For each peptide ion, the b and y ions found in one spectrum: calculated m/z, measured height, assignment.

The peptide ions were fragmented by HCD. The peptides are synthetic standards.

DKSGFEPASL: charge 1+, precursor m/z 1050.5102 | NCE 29
<peaks>
  132.102  1 y1
  219.134  6 y2
  244.129  7 b2
  290.171  3 y3
  331.161  4 b3
  387.224  63 y4
  388.183  3 b4
  516.266  13 y5
  535.251  12 b5
  663.335  1 y6
  664.294  100 b6
  720.356  2 y7
  761.346  6 b7
  807.388  6 y8
  832.384  20 b8
  919.416  17 b9
  935.483  8 y9
</peaks>

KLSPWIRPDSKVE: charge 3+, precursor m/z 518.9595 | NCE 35
<peaks>
  148.060  59 y1
  242.186  20 b2
  247.129  46 y2
  329.218  14 b3
  337.671  3 y6++
  375.224  4 y3
  462.256  17 y4
  472.264  2 y8++
  547.311  15 b9++
  565.304  10 y9++
  590.827  13 b10++
  612.350  3 b5
  613.830  90 y10++
  654.875  26 b11++
  657.346  100 y11++
  674.336  47 y6
  704.409  8 b12++
  713.888  62 y12++
  830.437  9 y7
  943.521  10 y8
  1129.600  11 y9
  1180.647  8 b10
  1226.653  7 y10
</peaks>

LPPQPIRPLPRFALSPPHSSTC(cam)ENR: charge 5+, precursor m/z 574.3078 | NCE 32
<peaks>
  175.119  29 y1
  211.144  42 b2
  289.162  24 y2
  495.301  11 b13+++
  578.235  7 y4
  592.759  16 y10++
  679.283  15 y5
  766.315  52 y6
  811.425  12 y21+++
  853.347  100 y7
  990.406  20 y8
  1087.458  7 y9
</peaks>